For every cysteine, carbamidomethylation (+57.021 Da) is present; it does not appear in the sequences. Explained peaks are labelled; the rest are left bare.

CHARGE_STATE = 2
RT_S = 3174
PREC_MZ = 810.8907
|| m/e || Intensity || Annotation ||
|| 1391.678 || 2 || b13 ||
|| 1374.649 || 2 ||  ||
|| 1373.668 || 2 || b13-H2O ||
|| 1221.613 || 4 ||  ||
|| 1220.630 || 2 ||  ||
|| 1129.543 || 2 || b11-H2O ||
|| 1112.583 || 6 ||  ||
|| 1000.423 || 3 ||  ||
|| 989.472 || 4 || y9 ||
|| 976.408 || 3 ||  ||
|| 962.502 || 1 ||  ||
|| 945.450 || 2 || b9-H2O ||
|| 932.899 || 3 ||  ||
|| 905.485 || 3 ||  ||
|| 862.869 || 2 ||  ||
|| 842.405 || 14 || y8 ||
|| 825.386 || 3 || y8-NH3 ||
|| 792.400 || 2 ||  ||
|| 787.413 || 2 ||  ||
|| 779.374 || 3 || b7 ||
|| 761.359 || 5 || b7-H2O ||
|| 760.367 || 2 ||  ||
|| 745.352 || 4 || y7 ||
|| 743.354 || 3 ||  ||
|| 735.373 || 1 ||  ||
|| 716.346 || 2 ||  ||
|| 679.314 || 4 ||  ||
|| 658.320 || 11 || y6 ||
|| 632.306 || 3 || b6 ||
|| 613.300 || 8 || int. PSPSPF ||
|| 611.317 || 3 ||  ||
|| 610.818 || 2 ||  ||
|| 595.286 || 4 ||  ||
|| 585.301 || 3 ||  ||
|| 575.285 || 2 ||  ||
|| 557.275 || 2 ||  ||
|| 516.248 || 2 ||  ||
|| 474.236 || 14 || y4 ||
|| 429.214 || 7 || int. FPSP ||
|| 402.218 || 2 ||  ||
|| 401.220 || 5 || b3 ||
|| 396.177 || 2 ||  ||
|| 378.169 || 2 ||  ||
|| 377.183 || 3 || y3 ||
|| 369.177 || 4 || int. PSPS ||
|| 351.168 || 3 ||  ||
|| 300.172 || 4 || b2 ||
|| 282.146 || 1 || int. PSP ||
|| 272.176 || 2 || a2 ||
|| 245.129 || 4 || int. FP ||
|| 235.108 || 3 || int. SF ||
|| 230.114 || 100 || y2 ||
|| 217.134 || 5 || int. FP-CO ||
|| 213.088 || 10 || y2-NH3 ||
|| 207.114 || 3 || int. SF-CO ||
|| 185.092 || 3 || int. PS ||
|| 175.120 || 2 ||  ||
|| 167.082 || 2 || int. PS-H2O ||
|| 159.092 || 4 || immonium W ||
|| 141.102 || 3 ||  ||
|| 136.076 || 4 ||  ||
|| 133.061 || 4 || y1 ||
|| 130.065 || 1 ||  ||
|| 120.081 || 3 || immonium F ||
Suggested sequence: LWTSGSFPSPSPFPN [0.98]
Modifications: none; Formula: C77H105N17O22; Precursor error: +3.0 ppm; Matched intensity: 75%; Cleavages seen: 10 of 14; Protein: Synaptotagmin-12 (SYT12, Q8IV01); Location: 42-56; Taxon: Homo sapiens; Observed mass: 1619.767 Da; Residues whose order the peaks leave open: L1-W2, S4-S6, P10-S11

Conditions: Taxonomy: Homo sapiens. The data were collected using HCD fragmentation.